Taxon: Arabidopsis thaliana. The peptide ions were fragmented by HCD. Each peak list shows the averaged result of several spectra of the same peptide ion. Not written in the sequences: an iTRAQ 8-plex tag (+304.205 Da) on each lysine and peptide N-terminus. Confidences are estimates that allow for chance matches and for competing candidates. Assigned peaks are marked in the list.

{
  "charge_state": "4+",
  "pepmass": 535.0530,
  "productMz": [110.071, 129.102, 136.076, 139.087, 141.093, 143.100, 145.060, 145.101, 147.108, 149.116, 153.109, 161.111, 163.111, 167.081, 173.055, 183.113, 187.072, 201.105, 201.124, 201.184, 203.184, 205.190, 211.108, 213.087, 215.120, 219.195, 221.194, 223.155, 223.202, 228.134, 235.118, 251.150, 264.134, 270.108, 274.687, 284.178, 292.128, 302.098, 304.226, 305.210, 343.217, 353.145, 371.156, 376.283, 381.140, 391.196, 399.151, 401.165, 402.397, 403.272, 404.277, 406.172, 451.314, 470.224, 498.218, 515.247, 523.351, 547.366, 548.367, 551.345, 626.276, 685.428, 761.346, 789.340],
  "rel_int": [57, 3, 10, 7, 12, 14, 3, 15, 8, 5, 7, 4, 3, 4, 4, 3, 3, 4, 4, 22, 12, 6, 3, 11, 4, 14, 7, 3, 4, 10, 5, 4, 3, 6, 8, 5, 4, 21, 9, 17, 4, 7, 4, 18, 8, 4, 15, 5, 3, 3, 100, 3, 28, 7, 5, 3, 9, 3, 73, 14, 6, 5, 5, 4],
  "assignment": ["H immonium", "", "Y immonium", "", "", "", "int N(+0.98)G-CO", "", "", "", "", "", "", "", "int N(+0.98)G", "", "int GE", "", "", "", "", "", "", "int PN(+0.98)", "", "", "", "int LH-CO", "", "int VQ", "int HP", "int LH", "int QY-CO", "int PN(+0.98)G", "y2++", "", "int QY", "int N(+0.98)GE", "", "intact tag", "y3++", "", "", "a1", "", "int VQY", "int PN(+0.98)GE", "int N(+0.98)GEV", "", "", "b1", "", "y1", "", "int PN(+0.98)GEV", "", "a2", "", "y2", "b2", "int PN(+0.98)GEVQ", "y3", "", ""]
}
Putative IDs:
* VFPN(+0.98)GEVQYLHPK (0.75)
* VFPNGEVQ(+0.98)YLHPK (0.15)